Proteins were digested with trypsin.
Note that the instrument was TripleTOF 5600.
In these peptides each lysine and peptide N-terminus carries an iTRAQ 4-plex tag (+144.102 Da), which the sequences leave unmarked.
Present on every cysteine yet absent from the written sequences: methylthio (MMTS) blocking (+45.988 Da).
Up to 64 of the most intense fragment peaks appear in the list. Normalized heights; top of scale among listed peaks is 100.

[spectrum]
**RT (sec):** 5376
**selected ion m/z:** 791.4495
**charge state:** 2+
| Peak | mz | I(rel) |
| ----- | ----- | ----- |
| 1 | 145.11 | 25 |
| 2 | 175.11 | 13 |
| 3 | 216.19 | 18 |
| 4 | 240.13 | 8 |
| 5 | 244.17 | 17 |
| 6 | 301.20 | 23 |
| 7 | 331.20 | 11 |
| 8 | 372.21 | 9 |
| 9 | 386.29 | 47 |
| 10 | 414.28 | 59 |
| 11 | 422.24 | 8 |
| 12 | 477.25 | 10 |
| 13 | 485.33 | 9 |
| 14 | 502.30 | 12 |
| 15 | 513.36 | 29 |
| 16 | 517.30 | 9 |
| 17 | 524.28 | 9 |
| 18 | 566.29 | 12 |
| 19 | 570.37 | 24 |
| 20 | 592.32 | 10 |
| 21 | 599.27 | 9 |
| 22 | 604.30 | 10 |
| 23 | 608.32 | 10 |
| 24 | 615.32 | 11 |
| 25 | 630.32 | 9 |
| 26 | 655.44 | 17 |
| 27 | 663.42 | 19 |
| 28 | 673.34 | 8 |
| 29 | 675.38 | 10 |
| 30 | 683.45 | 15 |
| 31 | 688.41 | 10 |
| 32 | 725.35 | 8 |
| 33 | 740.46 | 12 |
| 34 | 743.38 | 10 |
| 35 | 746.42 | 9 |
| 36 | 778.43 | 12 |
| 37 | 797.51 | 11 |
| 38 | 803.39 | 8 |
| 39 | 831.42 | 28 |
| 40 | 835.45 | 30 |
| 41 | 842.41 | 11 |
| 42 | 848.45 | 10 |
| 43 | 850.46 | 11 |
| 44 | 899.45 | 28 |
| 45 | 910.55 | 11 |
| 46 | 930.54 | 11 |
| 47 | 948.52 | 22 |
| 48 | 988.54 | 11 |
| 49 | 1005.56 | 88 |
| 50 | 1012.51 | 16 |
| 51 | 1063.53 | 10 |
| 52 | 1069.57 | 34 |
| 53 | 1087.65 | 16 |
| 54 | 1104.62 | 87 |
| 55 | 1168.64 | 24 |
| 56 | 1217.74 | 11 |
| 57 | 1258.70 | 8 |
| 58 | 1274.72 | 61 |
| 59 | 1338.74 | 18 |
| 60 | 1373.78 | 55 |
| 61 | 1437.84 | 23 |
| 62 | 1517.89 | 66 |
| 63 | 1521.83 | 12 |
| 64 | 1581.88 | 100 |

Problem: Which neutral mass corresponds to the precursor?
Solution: M = (m/z − 1.00728) × 2 = 1580.884 Da.

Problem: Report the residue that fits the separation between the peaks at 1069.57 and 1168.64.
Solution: The gap is 99.07, which matches valine (V), residue mass 99.07.

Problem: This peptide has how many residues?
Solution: The peptide is 15 residues long.

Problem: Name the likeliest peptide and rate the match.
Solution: VGIVGLGGLGHM[Oxidation]GVR
Match confidence: firm

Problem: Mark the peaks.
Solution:
| m/z | ion |
|---|---|
| 1005.56 | y11-CH4SO |
| 1104.62 | y12-CH4SO |
| 414.28 | b3 |
| 386.29 | a3 |
| 1069.57 | y11 |
| 835.45 | y9-CH4SO |
| 513.36 | b4 |
| 899.45 | y9 |
| 570.37 | b5 |
| 1168.64 | y12 |
| 301.20 | b2 |
| 1338.74 | y14 |
| 683.45 | b6 |
| 778.43 | y8-CH4SO |
| 797.51 | b8 |